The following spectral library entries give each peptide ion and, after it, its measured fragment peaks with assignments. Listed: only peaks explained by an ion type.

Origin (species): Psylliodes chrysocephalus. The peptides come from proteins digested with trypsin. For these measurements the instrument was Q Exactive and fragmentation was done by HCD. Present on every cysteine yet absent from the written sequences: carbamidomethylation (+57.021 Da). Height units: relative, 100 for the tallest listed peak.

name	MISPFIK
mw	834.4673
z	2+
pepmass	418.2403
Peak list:
70.07 = 15% "Imm-P"
84.08 = 10% "Imm-K-NH3"
86.10 = 71% "Imm-L/I"
104.05 = 88% "Imm-M"
120.08 = 29% "Imm-F"
129.10 = 16% "y1-H2O+"
130.09 = 7% "y1-NH3+"
147.11 = 15% "y1+"
173.13 = 3% "int(IS-CO)"
183.11 = 3% "int(IS-H2O)"
185.09 = 4% "int(SP)"
201.12 = 7% "int(IS)"
217.14 = 100% "a2+"
233.16 = 5% "int(FI-CO)"
242.19 = 3% "y2-H2O+"
245.13 = 15% "b2+"
260.20 = 9% "y2+"
261.16 = 2% "int(FI)"
314.15 = 2% "b3-H2O+"
332.16 = 14% "b3+"
358.21 = 3% "int(PFI)"
407.27 = 3% "y3+"
445.24 = 5% "int(ISPF)"
504.32 = 8% "y4+"
573.34 = 3% "y5-H2O+"
591.35 = 20% "y5+"
704.44 = 3% "y6+"
Reliability: 0.99

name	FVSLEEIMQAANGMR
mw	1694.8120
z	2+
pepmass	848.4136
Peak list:
120.08 = 68% "Imm-F"
173.13 = 26% "int(SL-CO)"
175.12 = 24% "y1+"
183.11 = 14% "int(SL-H2O)"
201.12 = 33% "int(SL)"
215.14 = 12% "int(LE-CO)"
219.15 = 71% "a2+"
243.13 = 16% "int(LE)"
247.14 = 50% "b2+"
259.09 = 12% "int(EE)"
312.16 = 10% "int(SLE-H2O)"
316.17 = 34% "b3-H2O+"
330.17 = 20% "int(SLE)"
334.18 = 37% "b3+"
363.18 = 12% "y3+"
372.18 = 15% "int(LEE)"
429.25 = 14% "b4-H2O+"
459.21 = 22% "y4-H2O+"
477.22 = 26% "y4+"
548.26 = 30% "y5+"
619.30 = 48% "y6+"
705.35 = 14% "b6+"
747.36 = 58% "y7+"
878.40 = 100% "y8+"
991.48 = 50% "y9+"
1120.52 = 56% "y10+"
1249.57 = 54% "y11+"
1362.65 = 13% "y12+"
1449.69 = 48% "y13+"
Reliability: 0.99

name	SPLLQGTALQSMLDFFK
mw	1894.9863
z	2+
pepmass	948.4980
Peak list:
147.11 = 10% "y1+"
157.10 = 16% "a2+"
183.15 = 9% "int(PL-CO)"
185.09 = 30% "b2+"
201.12 = 8% "int(LD-CO)"
211.14 = 14% "int(PL)"
229.12 = 5% "int(LD)"
242.15 = 9% "int(LQ)"
280.17 = 17% "b3-H2O+"
294.18 = 14% "y2+"
298.18 = 100% "b3+"
324.23 = 8% "int(PLL)"
358.17 = 4% "int(QGTA)"
383.27 = 18% "a4+"
411.26 = 35% "b4+"
441.25 = 16% "y3+"
521.31 = 7% "b5-H2O+"
539.32 = 17% "b5+"
556.28 = 15% "y4+"
596.34 = 5% "b6+"
669.36 = 12% "y5+"
734.37 = 5% "y13-H2O++"
750.41 = 5% "b8-H2O+"
768.42 = 4% "b8+"
800.40 = 9% "y6+"
887.43 = 22% "y7+"
998.46 = 8% "y8-NH3+"
1015.49 = 15% "y8+"
1128.58 = 20% "y9+"
1199.61 = 20% "y10+"
1300.66 = 13% "y11+"
1357.68 = 63% "y12+"
1468.72 = 27% "y13-NH3+"
1485.74 = 33% "y13+"
1598.82 = 14% "y14+"
1711.92 = 5% "y15+"
Reliability: 0.99